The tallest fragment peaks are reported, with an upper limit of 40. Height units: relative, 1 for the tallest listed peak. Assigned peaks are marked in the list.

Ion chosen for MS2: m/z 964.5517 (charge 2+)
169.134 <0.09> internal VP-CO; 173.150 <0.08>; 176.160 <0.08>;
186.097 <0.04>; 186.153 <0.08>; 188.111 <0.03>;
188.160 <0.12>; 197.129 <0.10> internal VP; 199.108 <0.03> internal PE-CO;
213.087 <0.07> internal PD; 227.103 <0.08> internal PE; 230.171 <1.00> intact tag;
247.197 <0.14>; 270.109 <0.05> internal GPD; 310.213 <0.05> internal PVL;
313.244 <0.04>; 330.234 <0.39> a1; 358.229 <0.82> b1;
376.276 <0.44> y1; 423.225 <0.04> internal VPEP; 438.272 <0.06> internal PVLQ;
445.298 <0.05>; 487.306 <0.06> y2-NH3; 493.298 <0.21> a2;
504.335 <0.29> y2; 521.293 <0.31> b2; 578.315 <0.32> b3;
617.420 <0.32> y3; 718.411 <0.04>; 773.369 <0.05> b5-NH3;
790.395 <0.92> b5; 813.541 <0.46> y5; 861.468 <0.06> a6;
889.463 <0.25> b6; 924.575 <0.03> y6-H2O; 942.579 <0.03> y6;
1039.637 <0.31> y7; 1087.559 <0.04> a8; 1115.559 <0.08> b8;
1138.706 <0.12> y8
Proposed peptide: (tmt)-QYGPDVPEPVLQK(tmt) (0.99)
Formula: C83[13C]8H144N18[15N]2O25 | Calculated monoisotopic mass: 1927.0821 Da | Error: +3.5 ppm | Share of listed intensity explained: 91% | Bonds covered: 10 of 12 | Observed mass: 1927.089 Da | Stretches of unproven order: P4-D5, P9-V10

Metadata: Sampled organism(s): Mus musculus. Experimental condition: strain: C57BL/6 background; material: tibialis anterior muscle; health: mixed: healthy and Duchenne muscular dystrophy models; time: 80 weeks of age; multiplexed genotypes: wild type, mdx, mdx52 (3 mice each); fraction: IEF fraction 41. Proteolysis: trypsin. Spectra were acquired by HCD fragmentation; the instrument was Q Exactive.